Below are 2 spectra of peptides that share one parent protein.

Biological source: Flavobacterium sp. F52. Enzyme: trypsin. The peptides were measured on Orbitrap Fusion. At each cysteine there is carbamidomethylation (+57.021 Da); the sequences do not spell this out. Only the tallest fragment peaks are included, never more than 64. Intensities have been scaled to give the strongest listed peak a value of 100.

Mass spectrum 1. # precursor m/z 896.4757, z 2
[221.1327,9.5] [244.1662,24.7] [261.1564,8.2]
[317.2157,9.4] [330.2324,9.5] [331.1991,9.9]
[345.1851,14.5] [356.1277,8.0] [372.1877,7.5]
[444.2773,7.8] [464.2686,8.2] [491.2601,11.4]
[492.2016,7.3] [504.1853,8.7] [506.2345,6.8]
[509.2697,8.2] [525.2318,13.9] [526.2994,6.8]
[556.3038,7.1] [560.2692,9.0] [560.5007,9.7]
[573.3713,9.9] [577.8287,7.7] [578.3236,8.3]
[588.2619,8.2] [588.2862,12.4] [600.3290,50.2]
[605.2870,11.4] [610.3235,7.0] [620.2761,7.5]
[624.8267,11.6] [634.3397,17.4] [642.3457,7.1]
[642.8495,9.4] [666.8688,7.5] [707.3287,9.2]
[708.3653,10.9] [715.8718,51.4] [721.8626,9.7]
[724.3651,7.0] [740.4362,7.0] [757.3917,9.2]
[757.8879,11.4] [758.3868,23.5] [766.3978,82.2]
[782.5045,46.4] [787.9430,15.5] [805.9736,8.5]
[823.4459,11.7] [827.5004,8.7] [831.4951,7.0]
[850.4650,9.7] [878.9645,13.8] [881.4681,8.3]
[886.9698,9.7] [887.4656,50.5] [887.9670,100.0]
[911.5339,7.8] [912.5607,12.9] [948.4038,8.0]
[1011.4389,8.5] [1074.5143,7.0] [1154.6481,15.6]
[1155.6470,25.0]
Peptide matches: {"FLTFQDEEPIKLSPK": "very high, 99%"}
Assignments:
887.97  p-NH3^2
766.40  y_13^2
715.87  y_12^2
887.47  p-H2O^2
782.50  y_7
1155.65  y_10
244.17  y_2
491.26  b_4-H2O
757.89  y_13-NH3^2
331.20  y_3
642.85  y_11^2 isotope
757.39  y_13-H2O^2
578.32  y_10^2
261.16  b_2
509.27  b_4
444.28  y_4
911.53  y_8
492.20  internal-TFQD
642.35  y_11^2

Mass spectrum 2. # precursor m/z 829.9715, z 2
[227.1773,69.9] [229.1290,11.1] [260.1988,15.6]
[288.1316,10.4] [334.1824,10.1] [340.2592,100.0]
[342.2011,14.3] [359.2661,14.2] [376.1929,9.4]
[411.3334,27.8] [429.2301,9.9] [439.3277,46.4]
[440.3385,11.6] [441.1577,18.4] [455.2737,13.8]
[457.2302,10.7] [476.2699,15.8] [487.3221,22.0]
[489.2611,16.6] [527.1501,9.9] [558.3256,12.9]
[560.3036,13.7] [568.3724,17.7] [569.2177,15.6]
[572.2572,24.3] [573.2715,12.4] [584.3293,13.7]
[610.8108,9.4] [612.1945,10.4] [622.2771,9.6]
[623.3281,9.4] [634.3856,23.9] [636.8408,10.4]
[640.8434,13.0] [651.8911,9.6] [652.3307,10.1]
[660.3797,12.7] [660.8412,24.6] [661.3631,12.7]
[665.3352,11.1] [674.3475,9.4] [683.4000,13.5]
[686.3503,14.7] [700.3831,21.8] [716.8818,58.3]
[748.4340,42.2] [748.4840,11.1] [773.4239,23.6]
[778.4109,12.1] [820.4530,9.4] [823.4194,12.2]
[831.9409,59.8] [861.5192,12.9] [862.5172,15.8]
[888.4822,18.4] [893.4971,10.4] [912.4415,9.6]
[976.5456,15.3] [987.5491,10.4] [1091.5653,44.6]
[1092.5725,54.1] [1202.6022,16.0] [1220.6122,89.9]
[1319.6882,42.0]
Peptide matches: {"ILLVEDDLNFGAVLK": "very high, 99%"}
Assignments:
340.26  b_3
1220.61  y_11
227.18  b_2
716.88  y_13^2
1092.57  y_10 isotope
439.33  b_4
1091.57  y_10
748.43  y_7
1319.69  y_12
411.33  a_4
634.39  y_6
773.42  y_14^2
487.32  y_5
568.37  b_5
1202.60  y_11-H2O
260.20  y_2
976.55  y_9
342.20  internal-LVE
359.27  y_3
683.40  b_6
861.52  y_8
457.23  internal-LVED
893.50  b_8-H2O
610.81  y_11^2

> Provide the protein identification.
DNA-binding response regulator, OmpR family, contains REC and winged-helix (WHTH) domain (ompR, A0AAC9GKC4, Flavobacterium anhuiense).

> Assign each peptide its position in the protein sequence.
ILLVEDDLNFGAVLK (8-22), FLTFQDEEPIKLSPK (150-164).

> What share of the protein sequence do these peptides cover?
Coverage 13% (30/238 residues).